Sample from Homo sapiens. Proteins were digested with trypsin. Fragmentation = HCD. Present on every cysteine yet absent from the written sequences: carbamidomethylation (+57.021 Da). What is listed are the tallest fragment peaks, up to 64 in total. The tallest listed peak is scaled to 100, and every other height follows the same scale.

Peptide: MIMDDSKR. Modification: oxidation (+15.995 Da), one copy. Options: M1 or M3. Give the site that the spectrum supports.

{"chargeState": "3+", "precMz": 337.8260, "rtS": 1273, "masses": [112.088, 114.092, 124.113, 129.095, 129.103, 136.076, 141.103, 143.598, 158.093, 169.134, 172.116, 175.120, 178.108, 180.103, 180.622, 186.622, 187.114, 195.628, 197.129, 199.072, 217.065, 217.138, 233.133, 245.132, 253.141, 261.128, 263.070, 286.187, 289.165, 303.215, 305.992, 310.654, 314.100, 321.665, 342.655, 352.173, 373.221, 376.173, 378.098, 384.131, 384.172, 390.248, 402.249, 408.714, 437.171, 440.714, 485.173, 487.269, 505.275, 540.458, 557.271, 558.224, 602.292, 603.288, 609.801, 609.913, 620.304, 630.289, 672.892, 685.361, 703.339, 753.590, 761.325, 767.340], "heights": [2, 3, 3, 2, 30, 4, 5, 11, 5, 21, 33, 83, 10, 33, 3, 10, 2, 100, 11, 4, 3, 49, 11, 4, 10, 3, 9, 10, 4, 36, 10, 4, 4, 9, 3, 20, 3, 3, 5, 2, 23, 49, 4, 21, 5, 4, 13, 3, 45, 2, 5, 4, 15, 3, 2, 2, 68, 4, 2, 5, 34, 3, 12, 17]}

The signal assigned to y6++ at 384.172, y7++ at 440.714 and y6 at 767.340 is compatible with M3 and not with M1. MIM[Oxidation]DDSKR, with M3 as the site.

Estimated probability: 99%
Peaks accounted for: 112.09 -> imm R-NH3, 143.60 -> y2-NH3++, 158.09 -> y1-NH3, 175.12 -> y1, 186.62 -> y3-H2O++, 187.11 -> y3-NH3++, 195.63 -> y3++, 217.14 -> a2, 233.13 -> int(IM[Oxidation]-CO), 245.13 -> b2, 253.14 -> y4++, 261.13 -> int(IM[Oxidation]), 263.07 -> int(M[Oxidation]D), 286.19 -> y2-NH3, 303.22 -> y2, 310.65 -> y5++, 352.17 -> y6-CH4SO++, 373.22 -> y3-NH3, 378.10 -> int(M[Oxidation]DD), 384.17 -> y6++, 390.25 -> y3, 408.71 -> y7-CH4SO++, 440.71 -> y7++, 487.27 -> y4-H2O, 505.28 -> y4, 558.22 -> b5-CH4SO, 602.29 -> y5-H2O, 620.30 -> y5, 703.34 -> y6-CH4SO, 767.34 -> y6